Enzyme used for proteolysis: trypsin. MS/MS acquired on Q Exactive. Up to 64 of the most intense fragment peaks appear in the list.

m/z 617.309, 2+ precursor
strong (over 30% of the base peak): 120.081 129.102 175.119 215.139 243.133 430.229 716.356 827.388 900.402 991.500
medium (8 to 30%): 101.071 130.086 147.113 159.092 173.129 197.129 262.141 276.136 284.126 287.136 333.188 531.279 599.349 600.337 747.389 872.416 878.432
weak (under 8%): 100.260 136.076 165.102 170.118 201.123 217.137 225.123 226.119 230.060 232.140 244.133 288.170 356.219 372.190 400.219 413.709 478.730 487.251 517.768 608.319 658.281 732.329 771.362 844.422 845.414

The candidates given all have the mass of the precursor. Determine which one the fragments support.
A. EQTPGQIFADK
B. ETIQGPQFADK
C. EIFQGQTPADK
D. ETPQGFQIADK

Option: C; peptide: EIFQGQTPADK. Counting the matched b and y ions gives 2 for A, 2 for B, 8 for C and 2 for D.

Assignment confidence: very high
Assignments: imm(Q) = 101.071, imm(F) = 120.081, y1-H2O = 129.102, y1-NH3 = 130.086, y1 = 147.113, a2 = 215.139, b2-H2O = 225.123, b2 = 243.133, y2-H2O = 244.133, y2 = 262.141, internal-FQ = 276.136, internal-PAD = 284.126, internal-GQT = 287.136, b3-H2O = 372.190, y8-H2O++ = 413.709, y4 = 430.229, y5 = 531.279, y7 = 716.356, y8-NH3 = 827.388, y8 = 844.422, y9 = 991.500